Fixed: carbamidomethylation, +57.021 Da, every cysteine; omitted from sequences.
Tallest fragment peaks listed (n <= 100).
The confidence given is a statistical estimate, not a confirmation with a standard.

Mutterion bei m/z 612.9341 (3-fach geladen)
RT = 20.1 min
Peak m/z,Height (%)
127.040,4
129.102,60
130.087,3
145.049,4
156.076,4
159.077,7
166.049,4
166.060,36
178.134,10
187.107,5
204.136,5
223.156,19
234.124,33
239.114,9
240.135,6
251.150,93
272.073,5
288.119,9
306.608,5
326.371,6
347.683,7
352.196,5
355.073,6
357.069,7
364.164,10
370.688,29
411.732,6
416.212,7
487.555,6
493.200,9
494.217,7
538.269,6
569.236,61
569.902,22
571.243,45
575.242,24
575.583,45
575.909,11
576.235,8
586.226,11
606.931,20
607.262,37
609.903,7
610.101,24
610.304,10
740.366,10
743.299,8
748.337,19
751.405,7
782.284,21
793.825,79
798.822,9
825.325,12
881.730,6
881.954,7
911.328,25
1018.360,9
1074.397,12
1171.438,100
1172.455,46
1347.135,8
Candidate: IHTGEKPYECEECGK
Est. probability: 85%
Could also be: IHTGEKPYECQ(deam)ECGK [5%]
Modifications: only the fixed ones | Calculated mass: 1835.7818 Da | Mass error: -0.7 ppm | Bond coverage: 11 of 14 | Neutral mass: 1835.780 Da
Fragment assignments (first sequence): 129.10 y1-H2O; 130.09 y1-NH3; 159.08 TG internal; 187.11 y2-NH3; 204.14 y2; 223.16 a2; 239.11 HT internal; 251.15 b2; 288.12 TGE internal; 352.20 b3; 364.16 y3; 416.21 TGEK internal; 493.20 y4; 538.27 b5; 575.24 y14 3+; 586.23 y9 2+; 606.93 precursor-H2O 3+; 607.26 precursor-NH3 3+; 743.30 y12 2+; 782.28 y6; 793.83 y13 2+; 911.33 y7; 1074.40 y8; 1171.44 y9

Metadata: The origin of the sample is Homo sapiens. Sample details: strain: U2OS; treatment: hydroxyurea; time: 24 h; extract: His10-SUMO-2 conjugate purification (denaturing). The proteins had been digested by trypsin. Fragmentation | HCD.